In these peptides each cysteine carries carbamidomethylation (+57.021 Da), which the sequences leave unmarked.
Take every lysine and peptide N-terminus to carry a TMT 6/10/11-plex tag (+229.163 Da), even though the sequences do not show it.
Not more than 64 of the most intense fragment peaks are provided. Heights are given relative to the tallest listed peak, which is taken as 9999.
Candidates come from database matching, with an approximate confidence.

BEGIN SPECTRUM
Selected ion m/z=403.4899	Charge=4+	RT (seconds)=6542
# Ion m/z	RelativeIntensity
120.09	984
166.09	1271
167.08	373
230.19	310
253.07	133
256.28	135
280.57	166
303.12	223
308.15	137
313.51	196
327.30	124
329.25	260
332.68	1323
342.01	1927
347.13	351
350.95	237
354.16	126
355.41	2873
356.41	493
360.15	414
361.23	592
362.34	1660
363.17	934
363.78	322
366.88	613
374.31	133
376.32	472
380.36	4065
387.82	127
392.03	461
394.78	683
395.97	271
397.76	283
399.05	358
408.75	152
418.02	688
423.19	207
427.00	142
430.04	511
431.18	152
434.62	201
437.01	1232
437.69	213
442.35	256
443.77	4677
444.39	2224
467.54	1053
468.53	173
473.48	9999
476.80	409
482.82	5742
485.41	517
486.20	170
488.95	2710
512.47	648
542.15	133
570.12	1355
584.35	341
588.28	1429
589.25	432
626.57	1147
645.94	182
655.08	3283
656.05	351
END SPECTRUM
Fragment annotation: y1+ at 166.09 | y2+ at 303.12 | y3+ at 360.15 | y4+ at 473.48 | y5+ at 588.28 | b1+ at 329.25 | b2+ at 442.35 | b4++ at 443.77 | b6++ at 570.12 | b6+++ at 380.36 | b7++ at 626.57 | b8++ at 655.08 | b8+++ at 437.01 | b9+++ at 482.82 | b5+++ or y3-H2O+ at 342.01 | immonium F at 120.09 | y5+ isotope at 589.25
Proposed peptide: VISKHDLGHF - 99%
Mass error: -2.5 ppm; Bond coverage: 8 of 9; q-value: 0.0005; Observed mass: 1609.930 Da

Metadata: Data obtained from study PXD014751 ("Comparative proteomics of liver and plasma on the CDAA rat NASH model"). Taxon: Rattus norvegicus. The sample: strain: Han Wistar (RjHan:WI); time: 12 weeks on diet; diet: CDAA and CSAA animals mixed in one TMT plex. For digestion, trypsin was used. The fragmentation method was CID, and the measurements were made on Orbitrap Fusion Lumos. Fragment m/z values are accurate only to about 0.5.